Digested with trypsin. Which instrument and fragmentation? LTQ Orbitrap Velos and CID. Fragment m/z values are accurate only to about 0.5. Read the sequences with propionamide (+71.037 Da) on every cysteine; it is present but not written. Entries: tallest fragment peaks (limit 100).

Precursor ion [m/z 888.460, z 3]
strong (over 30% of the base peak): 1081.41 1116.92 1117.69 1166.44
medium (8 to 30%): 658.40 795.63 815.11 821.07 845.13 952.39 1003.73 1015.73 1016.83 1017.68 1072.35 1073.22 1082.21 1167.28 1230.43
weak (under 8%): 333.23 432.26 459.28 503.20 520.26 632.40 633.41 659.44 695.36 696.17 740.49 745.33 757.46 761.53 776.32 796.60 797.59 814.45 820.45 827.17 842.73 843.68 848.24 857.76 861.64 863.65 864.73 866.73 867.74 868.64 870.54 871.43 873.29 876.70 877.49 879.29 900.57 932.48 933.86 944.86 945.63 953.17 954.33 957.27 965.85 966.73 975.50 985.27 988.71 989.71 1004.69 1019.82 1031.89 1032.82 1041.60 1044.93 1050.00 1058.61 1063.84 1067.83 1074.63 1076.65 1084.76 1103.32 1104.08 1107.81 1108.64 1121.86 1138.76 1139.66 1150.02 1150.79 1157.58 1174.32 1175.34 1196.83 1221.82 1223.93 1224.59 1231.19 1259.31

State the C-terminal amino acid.
Lysine (K).

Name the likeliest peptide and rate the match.
GFQVAEEDVVTVM[Oxidation]LEDKVGAAAAVAK
Posterior probability: 0.99

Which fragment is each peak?
333.23 -> b3; 432.26 -> b4; 459.28 -> y5; 503.20 -> b5; 632.40 -> b6; 658.40 -> y8; 659.44 -> y8 isotope; 757.46 -> y9; 795.63 -> y16++; 845.13 -> y17++; 952.39 -> y19++; 975.50 -> b9; 1003.73 -> b18++; 1016.83 -> y20++; 1072.35 -> y21-H2O++ or y21-NH3++; 1074.63 -> b10; 1081.41 -> y21++; 1116.92 -> y22++; 1166.44 -> y23++; 1230.43 -> y24++

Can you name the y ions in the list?
y5, y8, y9, y16, y17, y19, y20, y21, y22, y23 and y24.

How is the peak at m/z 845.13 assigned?
Assignment for m/z 845.13: y17++, i.e. the last 17 residues (VTVMLEDKVGAAAAVAK), charge 2+.

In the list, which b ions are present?
b3, b4, b5, b6, b9, b10 and b18.